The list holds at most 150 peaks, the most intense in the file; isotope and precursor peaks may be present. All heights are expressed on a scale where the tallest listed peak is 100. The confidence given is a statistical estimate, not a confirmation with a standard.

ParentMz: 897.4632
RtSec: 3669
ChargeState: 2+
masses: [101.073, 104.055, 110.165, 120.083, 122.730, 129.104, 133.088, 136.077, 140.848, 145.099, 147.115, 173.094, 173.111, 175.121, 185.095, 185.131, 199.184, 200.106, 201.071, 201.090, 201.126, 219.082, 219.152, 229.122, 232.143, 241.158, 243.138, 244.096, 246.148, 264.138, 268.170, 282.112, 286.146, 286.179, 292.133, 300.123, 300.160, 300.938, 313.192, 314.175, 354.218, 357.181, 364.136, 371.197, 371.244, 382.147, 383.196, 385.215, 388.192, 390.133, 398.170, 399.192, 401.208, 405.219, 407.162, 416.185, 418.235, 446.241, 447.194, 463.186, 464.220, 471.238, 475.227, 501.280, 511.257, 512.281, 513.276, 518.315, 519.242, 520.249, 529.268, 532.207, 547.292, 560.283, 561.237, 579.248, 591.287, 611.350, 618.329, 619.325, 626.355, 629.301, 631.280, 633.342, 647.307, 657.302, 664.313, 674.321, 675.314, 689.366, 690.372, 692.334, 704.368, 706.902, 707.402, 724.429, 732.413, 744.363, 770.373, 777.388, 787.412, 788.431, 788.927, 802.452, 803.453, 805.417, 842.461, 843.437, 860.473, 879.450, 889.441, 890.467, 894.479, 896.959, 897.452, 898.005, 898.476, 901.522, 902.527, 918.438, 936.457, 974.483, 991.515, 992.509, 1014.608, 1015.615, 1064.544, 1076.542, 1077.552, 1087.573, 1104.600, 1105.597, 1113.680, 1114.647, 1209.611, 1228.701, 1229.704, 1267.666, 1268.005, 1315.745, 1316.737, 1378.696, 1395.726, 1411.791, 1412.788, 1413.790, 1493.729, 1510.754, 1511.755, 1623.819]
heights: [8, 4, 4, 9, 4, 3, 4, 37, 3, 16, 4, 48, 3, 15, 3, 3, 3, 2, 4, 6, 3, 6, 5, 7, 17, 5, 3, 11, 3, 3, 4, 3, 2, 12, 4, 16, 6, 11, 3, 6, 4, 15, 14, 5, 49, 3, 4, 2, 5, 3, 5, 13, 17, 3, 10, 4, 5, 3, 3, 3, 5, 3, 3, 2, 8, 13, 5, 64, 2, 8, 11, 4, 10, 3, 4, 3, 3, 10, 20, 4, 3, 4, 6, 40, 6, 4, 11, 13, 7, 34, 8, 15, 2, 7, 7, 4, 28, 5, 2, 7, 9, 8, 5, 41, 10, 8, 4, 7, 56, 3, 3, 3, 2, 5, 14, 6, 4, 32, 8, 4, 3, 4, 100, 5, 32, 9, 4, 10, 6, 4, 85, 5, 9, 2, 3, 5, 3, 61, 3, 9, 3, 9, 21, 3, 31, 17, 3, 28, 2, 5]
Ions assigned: 802.452 (y(8)), 136.077 (Imm-Y), 689.366 (y(7)), 901.522 (y(9)), 1014.608 (y(10)), 1412.788 (y(14)), 618.329 (y(6)), 1413.790 (y(14) isotope), 232.143 (y(2)), 300.123 (internal-PSD), 175.121 (y(1)), 364.136 (b(3)-H2O), 399.192 (internal-PSDV), 512.281 (internal-PSDVL), 803.453 (y(8) isotope), 547.292 (y(5)), 611.350 (internal-PSDVLV), 1315.745 (y(13)), 1015.615 (y(10) isotope), 1113.680 (y(11)), 902.527 (y(9) isotope), 788.431 (y(15)²⁺), 690.372 (y(7) isotope), 706.902 (y(14)²⁺), 707.402 (y(14)²⁺ isotope), 219.082 (b(2)), 1228.701 (y(12)), 788.927 (y(15)²⁺ isotope), 201.071 (b(2)-H2O), 104.055 (Imm-M), 974.483 (b(9)-H2O), 1087.573 (b(10)-H2O), 463.186 (internal-YPSD), 282.112 (internal-PSD-H2O), 382.147 (b(3)), 1229.704 (y(12) isotope), 446.241 (y(4))
Interpretation: MSYPSDVLVLAATVDGR [90%]
Mass error: +5.0 ppm; Share of listed intensity explained: 30%; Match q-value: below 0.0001; Taxon: Leuconostoc gasicomitatum; Neutral mass: 1792.912 Da; Order taken from the database: M1-S2, V14-D15

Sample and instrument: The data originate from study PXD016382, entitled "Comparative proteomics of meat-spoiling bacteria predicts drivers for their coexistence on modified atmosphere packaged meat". Recorded for this sample: material: bacterial cells; medium: meat simulation medium; time: exponential growth phase. Digestion was done with trypsin. Fragmentation by HCD; spectra measured on Q Exactive HF-X.